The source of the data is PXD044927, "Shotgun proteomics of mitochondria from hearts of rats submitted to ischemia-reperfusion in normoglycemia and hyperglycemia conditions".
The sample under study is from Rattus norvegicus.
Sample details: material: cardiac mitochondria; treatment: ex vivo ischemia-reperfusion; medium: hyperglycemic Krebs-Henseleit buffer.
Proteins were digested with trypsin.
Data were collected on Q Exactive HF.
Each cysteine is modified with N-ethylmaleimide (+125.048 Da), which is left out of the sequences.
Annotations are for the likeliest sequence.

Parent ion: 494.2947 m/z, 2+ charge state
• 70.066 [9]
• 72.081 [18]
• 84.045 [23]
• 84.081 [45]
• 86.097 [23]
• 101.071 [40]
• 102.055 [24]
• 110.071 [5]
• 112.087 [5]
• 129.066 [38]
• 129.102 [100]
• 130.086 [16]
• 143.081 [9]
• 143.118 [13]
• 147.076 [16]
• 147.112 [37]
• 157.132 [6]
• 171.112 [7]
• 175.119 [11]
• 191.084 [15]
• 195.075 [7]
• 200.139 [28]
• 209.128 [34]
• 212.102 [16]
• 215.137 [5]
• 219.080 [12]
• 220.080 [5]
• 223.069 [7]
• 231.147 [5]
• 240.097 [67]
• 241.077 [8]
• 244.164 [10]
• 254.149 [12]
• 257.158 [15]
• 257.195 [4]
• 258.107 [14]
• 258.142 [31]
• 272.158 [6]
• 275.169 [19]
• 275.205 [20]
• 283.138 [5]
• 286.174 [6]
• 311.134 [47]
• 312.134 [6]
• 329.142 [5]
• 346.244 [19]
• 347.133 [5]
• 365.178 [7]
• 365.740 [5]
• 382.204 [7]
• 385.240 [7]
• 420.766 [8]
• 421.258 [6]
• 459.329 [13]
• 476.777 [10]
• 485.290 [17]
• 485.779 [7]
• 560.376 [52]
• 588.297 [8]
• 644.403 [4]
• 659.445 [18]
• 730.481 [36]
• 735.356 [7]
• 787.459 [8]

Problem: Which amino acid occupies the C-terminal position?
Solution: Lysine (K).

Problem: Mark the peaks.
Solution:
- 147.11: y1+
- 275.21: y2+
- 346.24: y3+
- 459.33: y4+
- 560.38: y5+
- 659.45: y6+
- 730.48: y7+
- 365.74: y7++
- 258.11: b2+
- 329.14: b3+
- 129.10: y1-H2O+
- 130.09: y1-NH3+
- 257.20: y2-H2O+
- 420.77: y8-H2O++
- 421.26: y8-NH3++
- 240.10: b2-H2O+
- 311.13: b3-H2O+
- 102.06: a1+
- 485.29: p-H2O++
- 485.78: p-NH3++
- 143.12: AV-CO internal
- 171.11: AV internal
- 200.14: AK internal
- 215.14: TL internal
- 254.15: AVT-H2O internal
- 272.16: AVT internal
- 286.17: TLA internal
- 72.08: V immonium
- 84.05: E-H2O immonium
- 84.08: K-NH3 immonium
- 86.10: L/I immonium
- 101.07: Q immonium

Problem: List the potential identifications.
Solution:
* EQAVTLAKK	99%